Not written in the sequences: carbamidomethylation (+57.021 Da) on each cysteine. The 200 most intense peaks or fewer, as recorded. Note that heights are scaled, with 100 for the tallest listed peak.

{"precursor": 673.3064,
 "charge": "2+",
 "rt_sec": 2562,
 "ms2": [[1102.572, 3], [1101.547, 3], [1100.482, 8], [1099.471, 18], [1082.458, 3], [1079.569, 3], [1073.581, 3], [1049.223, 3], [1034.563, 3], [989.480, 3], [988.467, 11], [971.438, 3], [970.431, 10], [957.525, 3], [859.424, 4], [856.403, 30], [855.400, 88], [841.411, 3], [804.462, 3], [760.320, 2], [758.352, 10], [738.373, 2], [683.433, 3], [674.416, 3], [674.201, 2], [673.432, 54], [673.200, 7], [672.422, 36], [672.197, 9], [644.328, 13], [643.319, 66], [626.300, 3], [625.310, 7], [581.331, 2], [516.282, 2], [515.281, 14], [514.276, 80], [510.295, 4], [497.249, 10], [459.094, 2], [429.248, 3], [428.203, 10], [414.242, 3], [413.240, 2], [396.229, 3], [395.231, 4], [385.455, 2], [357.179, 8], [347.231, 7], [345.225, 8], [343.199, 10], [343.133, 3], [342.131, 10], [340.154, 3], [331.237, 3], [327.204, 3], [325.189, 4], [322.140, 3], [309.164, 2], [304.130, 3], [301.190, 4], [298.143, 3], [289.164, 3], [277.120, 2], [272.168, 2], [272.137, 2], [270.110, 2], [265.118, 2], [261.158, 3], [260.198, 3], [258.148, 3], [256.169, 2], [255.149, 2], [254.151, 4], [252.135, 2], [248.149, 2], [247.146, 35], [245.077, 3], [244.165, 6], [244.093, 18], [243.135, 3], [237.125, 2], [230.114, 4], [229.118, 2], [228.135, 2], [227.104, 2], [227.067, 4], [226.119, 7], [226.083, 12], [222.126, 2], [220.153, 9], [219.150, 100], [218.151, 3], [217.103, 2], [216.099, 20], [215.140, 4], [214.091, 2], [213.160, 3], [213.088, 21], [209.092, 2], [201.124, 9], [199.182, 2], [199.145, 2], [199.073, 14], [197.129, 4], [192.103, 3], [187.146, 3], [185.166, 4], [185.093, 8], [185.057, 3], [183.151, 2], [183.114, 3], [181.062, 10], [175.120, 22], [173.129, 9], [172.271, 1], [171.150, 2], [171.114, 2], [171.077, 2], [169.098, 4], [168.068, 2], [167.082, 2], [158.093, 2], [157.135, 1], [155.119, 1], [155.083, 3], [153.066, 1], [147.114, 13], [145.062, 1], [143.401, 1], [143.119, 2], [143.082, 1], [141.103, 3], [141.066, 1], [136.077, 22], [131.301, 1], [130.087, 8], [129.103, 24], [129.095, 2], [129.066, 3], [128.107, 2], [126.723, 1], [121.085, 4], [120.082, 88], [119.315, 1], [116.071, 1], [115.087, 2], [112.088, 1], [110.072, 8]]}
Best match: FVEDPDEPQNR
Match confidence: secure, 99%
Formula: C57H84N16O22; Error: +2.7 ppm; Source protein: Cadherin-5 (CDH5, P33151); Residues: 281-291
Explained peaks: 112.088 (R-NH3 immonium) | 120.082 (F immonium) | 121.085 (F immonium isotope) | 158.093 (y1-NH3) | 175.120 (y1) | 185.093 (int(DP-CO)) | 201.124 (int(VE-CO)) | 209.092 (int(EP-H2O)) | 213.088 (int(DP)) | 214.091 (int(DP) isotope) | 219.150 (a2) | 220.153 (a2 isotope) | 226.119 (int(PQ)) | 227.067 (int(ED-H2O)) | 227.104 (int(EP)) | 229.118 (int(VE)) | 245.077 (int(ED)) | 247.146 (b2) | 248.149 (b2 isotope) | 272.137 (y2-NH3) | 289.164 (y2) | 342.131 (int(EDP)) | 343.133 (int(EDP) isotope) | 428.203 (y7^2+) | 497.249 (y4-NH3) | 514.276 (y4) | 515.281 (y4 isotope) | 516.282 (y4 2nd isotope) | 625.310 (y5-H2O) | 626.300 (y5-NH3) | 643.319 (y5) | 644.328 (y5 isotope) | 758.352 (y6) | 855.400 (y7) | 856.403 (y7 isotope) | 970.431 (y8) | 971.438 (y8 isotope) | 1082.458 (y9-NH3) | 1099.471 (y9) | 1100.482 (y9 isotope)

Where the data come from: The sample derives from Homo sapiens. Spectra were acquired by HCD fragmentation.